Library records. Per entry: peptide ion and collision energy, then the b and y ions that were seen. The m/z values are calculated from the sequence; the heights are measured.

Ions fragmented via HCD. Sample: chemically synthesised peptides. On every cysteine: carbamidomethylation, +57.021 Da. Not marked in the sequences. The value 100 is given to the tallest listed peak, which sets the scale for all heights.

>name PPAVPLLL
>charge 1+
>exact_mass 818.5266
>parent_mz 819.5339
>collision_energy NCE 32
	195.113;4 b2+
	245.186;6 y2+
	266.150;26 b3+
	365.218;100 b4+
	455.323;28 y4+
	462.271;4 b5+
	554.391;4 y5+
	575.355;11 b6+
	688.439;14 b7+
	722.481;4 y7+
END

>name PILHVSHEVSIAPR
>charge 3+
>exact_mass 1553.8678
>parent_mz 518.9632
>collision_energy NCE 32
	175.119;29 y1+
	211.144;74 b2+
	272.172;26 y2+
	324.228;7 b3+
	343.209;19 y3+
	392.727;24 b7++
	454.751;17 y8++
	456.293;19 y4+
	457.248;74 b8++
	461.287;10 b4+
	498.267;10 y9++
	506.782;14 b9++
	543.325;100 y5+
	547.801;24 y10++
	550.298;10 b10++
	560.355;12 b5+
	616.331;74 y11++
	642.393;71 y6+
	647.388;10 b6+
	672.873;83 y12++
	729.415;26 y13++
	771.436;38 y7+
	784.446;14 b7+
	908.495;17 y8+
	913.489;7 b8+
	995.527;45 y9+
	1094.595;21 y10+
END

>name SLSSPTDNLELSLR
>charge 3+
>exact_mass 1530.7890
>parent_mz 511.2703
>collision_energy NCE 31
	175.119;25 y1+
	201.123;24 b2+
	244.663;4 y4++
	288.203;11 y2+
	375.187;4 b4+
	375.235;42 y3+
	488.319;100 y4+
	579.312;6 y10++
	617.362;83 y5+
	730.446;7 y6+
	802.358;10 b8+
	844.489;5 y7+
	915.442;4 b9+
END

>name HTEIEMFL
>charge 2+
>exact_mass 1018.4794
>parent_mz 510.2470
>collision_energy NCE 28
	132.102;51 y1+
	239.114;11 b2+
	279.170;41 y2+
	305.645;2 b5++
	368.156;17 b3+
	371.165;2 b6++
	410.211;2 y3+
	481.241;12 b4+
	610.283;63 b5+
	741.324;100 b6+
	888.392;34 b7+
END

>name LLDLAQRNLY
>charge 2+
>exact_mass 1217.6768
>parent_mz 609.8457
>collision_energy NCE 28
	182.081;11 y1+
	227.175;32 b2+
	295.165;5 y2+
	342.202;50 b3+
	405.745;2 b7++
	439.248;1 y7++
	455.286;5 b4+
	462.767;21 b8++
	519.309;14 b9++
	526.324;4 b5+
	553.304;2 y9++
	565.309;14 y4+
	654.382;1 b6+
	693.368;33 y5+
	764.405;51 y6+
	810.483;6 b7+
	877.489;25 y7+
	924.526;25 b8+
	992.516;100 y8+
	1037.610;10 b9+
	1105.600;12 y9+
END

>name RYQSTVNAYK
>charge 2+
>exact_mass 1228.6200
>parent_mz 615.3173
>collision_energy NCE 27
	147.113;85 y1+
	310.176;86 y2+
	318.659;2 b5++
	320.172;3 b2+
	368.193;9 b6++
	381.213;25 y3+
	425.214;31 b7++
	448.230;9 b3+
	460.733;71 b8++
	495.256;18 y4+
	535.262;4 b4+
	542.265;4 b9++
	594.325;5 y5+
	636.310;18 b5+
	735.378;32 b6+
	782.404;3 y7+
	849.421;36 b7+
	910.463;2 y8+
	920.458;100 b8+
	1073.526;6 y9+
	1083.522;69 b9+
END

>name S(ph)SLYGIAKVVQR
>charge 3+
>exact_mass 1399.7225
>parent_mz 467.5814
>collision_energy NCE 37
	175.119;29 y1+
	201.627;2 y3++
	255.038;5 b2+
	303.178;17 y2+
	315.208;14 y5++
	350.727;19 y6++
	402.246;64 y3+
	407.269;7 y7++
	435.780;45 y8++
	501.314;100 y4+
	517.311;45 y9++
	629.409;57 y5+
	700.446;99 y6+
	813.531;15 y7+
	870.552;54 y8+
	1033.615;10 y9+
END

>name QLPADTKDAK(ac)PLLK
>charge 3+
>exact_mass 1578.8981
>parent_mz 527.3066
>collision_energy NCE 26
	147.113;2 y1+
	242.150;7 b2+
	470.334;4 y4+
	477.803;1 y8++
	528.327;18 y9++
	585.840;5 y10++
	621.359;7 y11++
	640.439;1 y5+
	669.885;100 y12++
	711.476;2 y6+
	726.427;2 y13++
	826.503;7 y7+
	869.436;2 b8+
	1055.646;2 y9+
END

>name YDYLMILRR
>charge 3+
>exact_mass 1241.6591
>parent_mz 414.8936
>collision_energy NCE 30
	175.119;19 y1+
	279.098;15 b2+
	344.718;14 y5++
	401.260;23 y6++
	444.304;4 y3+
	482.792;92 y7++
	540.305;100 y8++
	557.388;5 y4+
	688.429;6 y5+
	801.513;2 y6+
END

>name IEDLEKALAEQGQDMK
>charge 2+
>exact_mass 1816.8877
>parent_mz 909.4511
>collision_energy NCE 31
	147.113;20 y1+
	243.134;20 b2+
	278.153;53 y2+
	358.161;80 b3+
	393.180;13 y3+
	471.245;20 b4+
	578.260;27 y5+
	600.288;27 b5+
	609.811;13 y11++
	674.332;13 y12++
	706.319;20 y6+
	728.383;13 b6+
	730.874;27 y13++
	788.388;47 y14++
	799.420;53 b7+
	835.361;40 y7+
	852.909;20 y15++
	906.399;80 y8+
	912.504;33 b8+
	983.541;20 b9+
	1019.483;67 y9+
	1090.520;100 y10+
	1112.583;13 b10+
	1218.615;53 y11+
	1240.642;7 b11+
	1347.657;27 y12+
	1540.749;20 b14+
END

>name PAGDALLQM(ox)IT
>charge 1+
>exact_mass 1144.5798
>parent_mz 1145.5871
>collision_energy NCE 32
	226.119;6 b3+
	341.146;76 b4+
	380.185;20 y3+
	412.183;66 b5+
	525.267;100 b6+
	638.351;55 b7+
	766.409;51 b8+
	913.445;31 b9+
	1026.529;11 b10+
END

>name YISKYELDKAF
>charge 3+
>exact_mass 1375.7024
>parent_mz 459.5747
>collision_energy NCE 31
	166.086;48 y1+
	183.113;1 y3++
	237.123;29 y2+
	277.155;18 b2+
	364.187;2 b3+
	365.218;26 y3+
	443.221;2 y7++
	480.245;33 y4+
	492.282;7 b4+
	507.269;28 y8++
	550.785;100 y9++
	593.329;26 y5+
	607.327;33 y10++
	655.345;2 b5+
	722.372;23 y6+
	784.388;3 b6+
	885.435;47 y7+
	1013.530;4 y8+
	1100.562;4 y9+
END

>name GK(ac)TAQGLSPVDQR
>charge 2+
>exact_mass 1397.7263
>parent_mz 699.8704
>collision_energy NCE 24
	175.119;6 y1+
	228.134;42 b2+
	303.178;33 y2+
	329.182;39 b3+
	400.219;12 b4+
	418.204;16 y3+
	500.265;6 y9++
	517.273;1 y4+
	528.278;18 b5+
	535.783;1 y10++
	585.299;6 b6+
	586.307;15 y11++
	614.326;74 y5+
	671.360;3 y12++
	698.383;25 b7+
	701.358;90 y6+
	785.415;20 b8+
	814.442;20 y7+
	871.463;100 y8+
	981.536;10 b10+
	999.522;44 y9+
	1070.559;40 y10+
	1096.563;8 b11+
	1171.607;45 y11+
	1224.622;3 b12+
END

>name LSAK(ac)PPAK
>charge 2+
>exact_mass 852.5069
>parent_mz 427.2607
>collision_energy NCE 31
	147.113;2 y1+
	201.123;9 b2+
	291.684;2 y5++
	315.203;8 y3+
	327.203;1 y6++
	370.719;2 y7++
	412.255;100 y4+
	582.361;13 y5+
	653.398;20 y6+
	740.430;44 y7+
END